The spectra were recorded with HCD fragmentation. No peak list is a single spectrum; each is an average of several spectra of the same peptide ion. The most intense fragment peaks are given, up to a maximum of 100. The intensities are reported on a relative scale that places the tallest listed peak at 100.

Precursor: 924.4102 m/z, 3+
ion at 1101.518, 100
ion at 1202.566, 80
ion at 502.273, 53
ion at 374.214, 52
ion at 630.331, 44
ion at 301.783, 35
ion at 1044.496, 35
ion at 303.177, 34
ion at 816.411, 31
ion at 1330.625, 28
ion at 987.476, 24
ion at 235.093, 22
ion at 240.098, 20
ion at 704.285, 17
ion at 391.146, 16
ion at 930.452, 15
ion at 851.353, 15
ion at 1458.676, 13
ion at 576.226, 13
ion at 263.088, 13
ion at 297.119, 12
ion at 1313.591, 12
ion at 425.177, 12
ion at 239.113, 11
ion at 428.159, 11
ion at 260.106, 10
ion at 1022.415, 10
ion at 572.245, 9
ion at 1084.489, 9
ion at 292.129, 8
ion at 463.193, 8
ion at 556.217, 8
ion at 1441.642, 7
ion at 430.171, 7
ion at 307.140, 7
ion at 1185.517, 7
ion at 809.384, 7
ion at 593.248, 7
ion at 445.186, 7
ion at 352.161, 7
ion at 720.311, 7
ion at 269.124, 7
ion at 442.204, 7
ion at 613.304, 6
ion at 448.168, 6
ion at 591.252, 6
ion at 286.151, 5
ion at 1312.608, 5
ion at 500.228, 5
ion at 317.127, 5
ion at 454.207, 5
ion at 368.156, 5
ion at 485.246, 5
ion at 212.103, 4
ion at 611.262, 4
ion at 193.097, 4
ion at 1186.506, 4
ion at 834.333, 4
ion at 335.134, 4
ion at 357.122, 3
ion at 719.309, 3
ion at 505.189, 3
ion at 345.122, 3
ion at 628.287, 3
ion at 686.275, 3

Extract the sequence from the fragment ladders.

Precursor neutral mass is 2770.209 Da (m/z 924.4102, charge state 3+).

y series, reading in from the C-terminus, initial value water plus a proton (19.018):
y2 303.177: +284.159 = a gap that could be Q + R
y3 374.214: +71.037 = A
y4 502.273: +128.059 = Q
y5 630.331: +128.058 = Q
y6 816.411: +186.080 = W
y7 930.452: +114.041 = N
y8 987.476: +57.024 = G
y9 1044.496: +57.020 = G
y10 1101.518: +57.022 = G
y11 1202.566: +101.048 = T
y12 1330.625: +128.059 = Q
y13 1458.676: +128.051 = Q
MH+ - last y ion: 1312.54 = an unresolved gap

b ions, from the N-terminus, starting at a proton (1.007):
b2 263.088: +262.081 = a gap that could be D + F, or D + M(+15.99), or M + M
b3 391.146: +128.058 = Q
b4 448.168: +57.022 = G
b5 505.189: +57.021 = G
b6 576.226: +71.037 = A
b7 704.285: +128.059 = Q
b8 851.353: +147.068 = F
b? 1022.415: +171.062 = a gap that could be G + N

Given the precursor mass, the b ion at 1022.415 and the y ion at 1458.676 break bonds that are 291.13 apart: a gap that could be Q + Y

These steps get as far as <gap 262.081>QGGAQF<gap 171.062><gap 291.13>QQTGGGNWQQA<gap 284.159>, leaving the gaps open.

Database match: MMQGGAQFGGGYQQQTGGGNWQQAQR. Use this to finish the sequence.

262.081 = MM (calculated 262.081)
171.062 = GGG (calculated 171.064)
291.13 = YQ (calculated 291.122)
284.159 = QR (calculated 284.160)
Total: 2770.209 Da calculated, 2770.209 Da from the precursor.

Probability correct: 0.99
Marked peaks: 235.093 = a2; 260.106 = internal MQ; 263.088 = b2; 286.151 = y2-NH3; 292.129 = internal YQ; 303.177 = y2; 317.127 = internal MQG; 335.134 = internal GGGY; 374.214 = y3; 391.146 = b3; 448.168 = b4; 485.246 = y4-NH3; 502.273 = y4; 505.189 = b5; 576.226 = b6; 613.304 = y5-NH3; 630.331 = y5; 686.275 = b7-H2O; 704.285 = b7; 816.411 = y6; 834.333 = b8-NH3; 851.353 = b8; 930.452 = y7; 987.476 = y8; 1022.415 = b11; 1044.496 = y9; 1084.489 = y10-NH3; 1101.518 = y10; 1202.566 = y11; 1312.608 = y12-H2O; 1330.625 = y12; 1458.676 = y13